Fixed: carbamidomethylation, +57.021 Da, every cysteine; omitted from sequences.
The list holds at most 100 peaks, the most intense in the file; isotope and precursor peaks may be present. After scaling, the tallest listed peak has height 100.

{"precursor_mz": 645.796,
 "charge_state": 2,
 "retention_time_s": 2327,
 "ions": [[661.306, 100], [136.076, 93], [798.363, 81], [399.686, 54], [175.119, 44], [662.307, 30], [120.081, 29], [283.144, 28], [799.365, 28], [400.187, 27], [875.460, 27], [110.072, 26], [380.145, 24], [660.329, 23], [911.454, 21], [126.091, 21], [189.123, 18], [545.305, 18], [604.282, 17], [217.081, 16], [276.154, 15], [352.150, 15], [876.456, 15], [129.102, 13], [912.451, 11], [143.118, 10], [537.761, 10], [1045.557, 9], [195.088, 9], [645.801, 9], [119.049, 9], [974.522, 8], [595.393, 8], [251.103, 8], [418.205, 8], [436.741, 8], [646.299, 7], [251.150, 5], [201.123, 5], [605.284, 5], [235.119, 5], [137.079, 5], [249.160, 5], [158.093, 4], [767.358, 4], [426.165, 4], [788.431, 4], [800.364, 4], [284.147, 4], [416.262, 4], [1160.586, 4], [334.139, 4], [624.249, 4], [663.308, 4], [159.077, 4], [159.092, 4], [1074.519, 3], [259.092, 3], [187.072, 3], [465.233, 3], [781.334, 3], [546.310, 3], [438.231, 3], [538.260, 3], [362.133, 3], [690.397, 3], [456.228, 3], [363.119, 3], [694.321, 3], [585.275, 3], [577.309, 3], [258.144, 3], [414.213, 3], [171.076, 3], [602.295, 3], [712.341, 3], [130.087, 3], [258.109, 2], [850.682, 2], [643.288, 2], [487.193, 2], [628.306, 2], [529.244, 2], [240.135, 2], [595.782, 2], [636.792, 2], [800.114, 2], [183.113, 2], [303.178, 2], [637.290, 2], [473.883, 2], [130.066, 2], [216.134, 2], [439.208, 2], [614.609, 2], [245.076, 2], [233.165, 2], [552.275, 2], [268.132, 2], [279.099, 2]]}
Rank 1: TN(deam)YIHGWQDR (very strong)
Calculated monoisotopic mass: 1289.5789 Da
Source protein: Ceramide transfer protein (CERT1, Q9Y5P4)
Taxon: Homo sapiens
Precursor neutral mass: 1289.577 Da
Residues whose order the peaks leave open: T1-N2, Q8-D9
Peaks accounted for:
mz,ion
110.072,imm H
136.076,imm Y
137.079,imm Y M+1
158.093,y1-NH3
159.092,imm W
175.119,y1
195.088,int HG
217.081,b2
251.103,int N(deam)Y-CO
251.150,int IH
279.099,int N(deam)Y
352.150,a3
362.133,b3-H2O
363.119,b3-NH3
380.145,b3
399.686,y6²⁺
400.187,y6²⁺ M+1
414.213,int YIH
418.205,y3
456.228,y7²⁺
487.193,int GWQD
529.244,y8-NH3²⁺
537.761,y8²⁺
538.260,y8²⁺ M+1
604.282,y4
605.284,y4 M+1
636.792,prec-H2O²⁺
637.290,prec-H2O²⁺ M+1
643.288,y5-H2O
645.801,prec²⁺
646.299,prec²⁺ M+1
661.306,y5
662.307,y5 M+1
663.308,y5 M+2
781.334,y6-NH3
798.363,y6
799.365,y6 M+1
800.364,y6 M+2
911.454,y7
912.451,y7 M+1
1074.519,y8

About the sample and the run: Sample source (organism): Homo sapiens. The fragmentation method was HCD.